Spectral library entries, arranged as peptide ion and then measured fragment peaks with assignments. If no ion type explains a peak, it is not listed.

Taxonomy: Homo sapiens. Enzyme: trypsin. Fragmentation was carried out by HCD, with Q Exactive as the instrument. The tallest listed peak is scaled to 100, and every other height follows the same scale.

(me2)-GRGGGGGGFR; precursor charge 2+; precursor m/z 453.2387
[
(112.087,25%) "R-NH3 immonium"
(120.081,75%) "F immonium"
(158.093,54%) "y1-NH3"
(175.119,100%) "y1"
(225.135,12%) "b2-NH3"
(242.161,7%) "b2"
(283.643,4%) "b8-H2O++"
(305.162,19%) "y2-NH3"
(362.182,8%) "y3-NH3"
(402.199,19%) "y9-NH3++"
(444.233,34%) "parent-H2O++"
(444.729,34%) "parent-NH3++"
(470.247,8%) "b6"
(493.253,4%) "y5"
(527.272,21%) "b7"
(550.274,9%) "y6"
(584.289,95%) "b8"
(607.291,14%) "y7"
(664.313,76%) "y8"
(703.364,55%) "a9"
(731.359,52%) "b9"
]
P(correct): 0.90